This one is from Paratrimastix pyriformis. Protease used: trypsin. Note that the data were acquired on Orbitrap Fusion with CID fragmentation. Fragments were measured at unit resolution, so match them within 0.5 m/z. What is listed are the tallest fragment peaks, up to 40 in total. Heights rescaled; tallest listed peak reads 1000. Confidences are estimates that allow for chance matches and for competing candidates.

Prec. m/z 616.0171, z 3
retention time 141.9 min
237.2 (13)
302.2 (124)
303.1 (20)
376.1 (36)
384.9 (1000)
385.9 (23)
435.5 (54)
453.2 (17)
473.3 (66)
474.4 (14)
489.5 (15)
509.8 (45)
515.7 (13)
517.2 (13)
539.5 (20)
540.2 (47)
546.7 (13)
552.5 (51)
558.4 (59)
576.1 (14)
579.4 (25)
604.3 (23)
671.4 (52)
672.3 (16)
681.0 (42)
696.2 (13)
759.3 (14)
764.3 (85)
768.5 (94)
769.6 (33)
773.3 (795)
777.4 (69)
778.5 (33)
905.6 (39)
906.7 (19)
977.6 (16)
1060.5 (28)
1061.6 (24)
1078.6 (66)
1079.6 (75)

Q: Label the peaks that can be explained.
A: b2+ = 302.2; y5++ = 384.9; y6++ = 435.5; y2+ = 473.3; y2+ iso1 = 474.4; b11-H2O++ = 579.4; y4+ = 671.4; y4+ iso1 = 672.3; y11++ = 681.0; y13-H2O++ = 764.3; y5+ = 768.5; y5+ iso1 = 769.6; y13++ = 773.3; b9+ = 977.6; b10-H2O+ = 1060.5; b10-H2O+ iso1 = 1061.6; b10+ = 1078.6

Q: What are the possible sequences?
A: [+42.0106]-MQPSPLPALTPPTPK[+229.1629] 0.99

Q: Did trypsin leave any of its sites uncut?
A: Missed cleavages: none.

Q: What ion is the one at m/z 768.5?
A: m/z 768.5, ion y5+, the last 5 residues (PPTPK), charge 1+.

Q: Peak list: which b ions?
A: b2, b9 and b10.

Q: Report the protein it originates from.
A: Phospholipid/glycerol acyltransferase domain-containing protein (PAPYR_1783, A0ABQ8US52), residues 1 to 15.